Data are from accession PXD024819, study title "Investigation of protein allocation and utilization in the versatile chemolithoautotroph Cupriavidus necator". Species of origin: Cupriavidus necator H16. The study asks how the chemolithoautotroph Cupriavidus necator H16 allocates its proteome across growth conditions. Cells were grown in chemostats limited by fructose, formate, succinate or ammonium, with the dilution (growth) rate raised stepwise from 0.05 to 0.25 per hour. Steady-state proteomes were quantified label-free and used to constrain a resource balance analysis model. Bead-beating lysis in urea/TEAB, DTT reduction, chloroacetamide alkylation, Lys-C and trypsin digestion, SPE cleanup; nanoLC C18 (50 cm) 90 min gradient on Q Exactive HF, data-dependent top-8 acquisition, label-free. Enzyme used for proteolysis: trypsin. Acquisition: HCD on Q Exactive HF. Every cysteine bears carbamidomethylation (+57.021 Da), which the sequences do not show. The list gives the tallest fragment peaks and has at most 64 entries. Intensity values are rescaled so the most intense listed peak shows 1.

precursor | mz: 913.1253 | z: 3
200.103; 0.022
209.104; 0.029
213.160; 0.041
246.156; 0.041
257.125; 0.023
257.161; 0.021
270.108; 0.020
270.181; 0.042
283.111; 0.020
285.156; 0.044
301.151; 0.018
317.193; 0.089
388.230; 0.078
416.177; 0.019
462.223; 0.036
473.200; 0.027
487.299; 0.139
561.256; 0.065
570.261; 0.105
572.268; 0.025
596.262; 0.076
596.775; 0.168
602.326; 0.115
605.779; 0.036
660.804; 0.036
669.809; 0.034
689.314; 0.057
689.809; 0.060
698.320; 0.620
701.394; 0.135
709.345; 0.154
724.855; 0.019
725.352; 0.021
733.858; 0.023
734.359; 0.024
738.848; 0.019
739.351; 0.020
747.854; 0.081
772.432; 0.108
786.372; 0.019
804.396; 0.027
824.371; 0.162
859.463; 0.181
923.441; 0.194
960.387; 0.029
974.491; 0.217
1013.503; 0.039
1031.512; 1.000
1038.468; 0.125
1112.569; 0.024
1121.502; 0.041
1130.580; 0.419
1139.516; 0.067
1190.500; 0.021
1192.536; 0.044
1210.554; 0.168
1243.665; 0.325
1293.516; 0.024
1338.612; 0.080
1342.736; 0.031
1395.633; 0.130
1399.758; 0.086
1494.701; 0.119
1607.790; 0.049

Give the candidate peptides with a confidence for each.
HACNLLDVDTAQGVLVGDSAVDVAAAR (prob. 0.99)

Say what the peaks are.
y11 1031.512
b13++ 698.320
y12 1130.580
y13 1243.665
y10 974.491
b8 923.441
y9 859.463
b11 1210.554
b11-H2O++ 596.775
b7 824.371
b6 709.345
y5 487.299
y7 701.394
b13 1395.633
b9 1038.468
b14 1494.701
y6 602.326
y8 772.432
b10++ 570.261
y3 317.193
y15 1399.758
b14++ 747.854
b12 1338.612
y4 388.230
b5 596.262
b10 1139.516
b10-H2O++ 561.256
b13-NH3++ 689.809
b13-H2O++ 689.314
b15 1607.790
internal QGV 285.156
b11-H2O 1192.536
internal GVL 270.181
y2 246.156
b10-H2O 1121.502
internal VL 213.160
y11-H2O 1013.503
b11++ 605.779
b12-H2O++ 660.804
b8++ 462.223
b12++ 669.809
y14 1342.736
b2 209.104
b15++ 804.396
y12-H2O 1112.569
internal AQG 257.125
internal AQ 200.103
b14-H2O++ isotope 739.351
b14-H2O++ 738.848
internal DTAQ 416.177
internal TAQ 301.151

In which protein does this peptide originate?
Phosphoglycolate phosphatase, chromosomal (cbbZC, P40852), residues 158 to 184; number of other genes with the same peptide: 1.

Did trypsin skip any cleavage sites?
Zero missed sites.

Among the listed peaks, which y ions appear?
y2, y3, y4, y5, y6, y7, y8, y9, y10, y11, y12, y13, y14 and y15.

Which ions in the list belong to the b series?
b2, b5, b6, b7, b8, b9, b10, b11, b12, b13, b14 and b15.